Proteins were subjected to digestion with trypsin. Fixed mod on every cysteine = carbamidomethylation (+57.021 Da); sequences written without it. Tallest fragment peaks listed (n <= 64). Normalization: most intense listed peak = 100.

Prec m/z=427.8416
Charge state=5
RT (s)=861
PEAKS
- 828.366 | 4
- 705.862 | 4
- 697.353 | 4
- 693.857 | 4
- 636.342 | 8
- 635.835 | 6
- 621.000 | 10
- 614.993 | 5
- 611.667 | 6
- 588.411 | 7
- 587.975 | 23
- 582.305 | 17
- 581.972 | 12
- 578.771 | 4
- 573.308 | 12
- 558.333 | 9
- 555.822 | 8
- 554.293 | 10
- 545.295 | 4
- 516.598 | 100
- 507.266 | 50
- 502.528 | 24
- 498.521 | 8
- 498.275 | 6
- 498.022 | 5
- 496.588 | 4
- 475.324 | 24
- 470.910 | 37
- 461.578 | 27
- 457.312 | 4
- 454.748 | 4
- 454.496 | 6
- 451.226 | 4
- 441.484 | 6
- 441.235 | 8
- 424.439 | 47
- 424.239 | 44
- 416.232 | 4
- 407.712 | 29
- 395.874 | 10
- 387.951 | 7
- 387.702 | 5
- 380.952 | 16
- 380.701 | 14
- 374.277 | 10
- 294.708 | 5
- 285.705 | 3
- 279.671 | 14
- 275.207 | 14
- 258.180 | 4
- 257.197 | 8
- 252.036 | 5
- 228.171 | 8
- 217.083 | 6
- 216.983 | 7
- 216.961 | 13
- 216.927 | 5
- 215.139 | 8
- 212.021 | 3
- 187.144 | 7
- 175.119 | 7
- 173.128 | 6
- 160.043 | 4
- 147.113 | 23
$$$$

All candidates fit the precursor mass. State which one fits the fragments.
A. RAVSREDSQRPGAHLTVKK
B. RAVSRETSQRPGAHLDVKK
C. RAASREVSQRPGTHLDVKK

A, sequence RAVSREDSQRPGAHLTVKK. Matched b and y ions: 15 for A, 5 for B and 5 for C.

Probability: 0.99
Matched peaks: y1 = 147.113; internal-LT-CO = 187.144; internal-LT = 215.139; internal-VK = 228.171; y2-H2O = 257.197; y2-NH3 = 258.180; y2 = 275.207; y5-H2O++ = 285.705; y5++ = 294.708; y3 = 374.277; b10+++ = 395.874; b7++ = 407.712; p-H2O^5 = 424.239; p-NH3^5 = 424.439; b8++ = 451.226; y4-H2O = 457.312; b13+++ = 470.910; y4 = 475.324; b14+++ = 516.598; b15+++ = 554.293; b16+++ = 587.975; y5 = 588.411; b17+++ = 621.000; b13-NH3++ = 697.353; b13++ = 705.862